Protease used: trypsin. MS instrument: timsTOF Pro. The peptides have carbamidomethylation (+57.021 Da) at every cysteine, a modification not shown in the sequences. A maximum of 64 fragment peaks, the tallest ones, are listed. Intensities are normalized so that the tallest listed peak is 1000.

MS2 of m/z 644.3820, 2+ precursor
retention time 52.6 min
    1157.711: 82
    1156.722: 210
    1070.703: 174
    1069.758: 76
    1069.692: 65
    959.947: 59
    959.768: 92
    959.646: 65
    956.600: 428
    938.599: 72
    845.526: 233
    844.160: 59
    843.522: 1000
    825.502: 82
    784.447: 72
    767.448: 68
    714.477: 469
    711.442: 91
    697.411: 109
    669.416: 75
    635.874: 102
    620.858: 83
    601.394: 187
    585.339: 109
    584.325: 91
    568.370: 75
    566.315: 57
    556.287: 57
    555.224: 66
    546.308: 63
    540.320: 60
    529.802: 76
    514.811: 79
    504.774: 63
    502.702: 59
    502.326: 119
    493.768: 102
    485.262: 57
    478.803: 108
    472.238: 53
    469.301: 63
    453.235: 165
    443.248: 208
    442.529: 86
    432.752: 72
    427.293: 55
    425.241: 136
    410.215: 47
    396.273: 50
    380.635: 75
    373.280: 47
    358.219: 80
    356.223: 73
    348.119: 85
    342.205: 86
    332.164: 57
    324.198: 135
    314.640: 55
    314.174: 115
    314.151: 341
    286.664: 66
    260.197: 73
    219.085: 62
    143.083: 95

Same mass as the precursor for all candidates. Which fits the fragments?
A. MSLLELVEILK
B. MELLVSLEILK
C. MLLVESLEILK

Candidate A, MSLLELVEILK. The counts of b and y ions that match are 11 for A, 4 for B and 5 for C.

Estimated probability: 99%
Annotated peaks:
m/z 843.522: y7
m/z 714.477: y6
m/z 956.600: y8
m/z 314.151: b3-H2O
m/z 1156.722: y10
m/z 443.248: internal SLLE
m/z 601.394: y5
m/z 502.326: y4
m/z 478.803: y8++
m/z 635.874: prec-NH3++
m/z 342.205: internal ELV
m/z 825.502: y7-H2O
m/z 260.197: y2
m/z 938.599: y8-H2O
m/z 1069.692: y9
m/z 469.301: internal LLEL
m/z 332.164: b3
m/z 556.287: b5-H2O
m/z 373.280: y3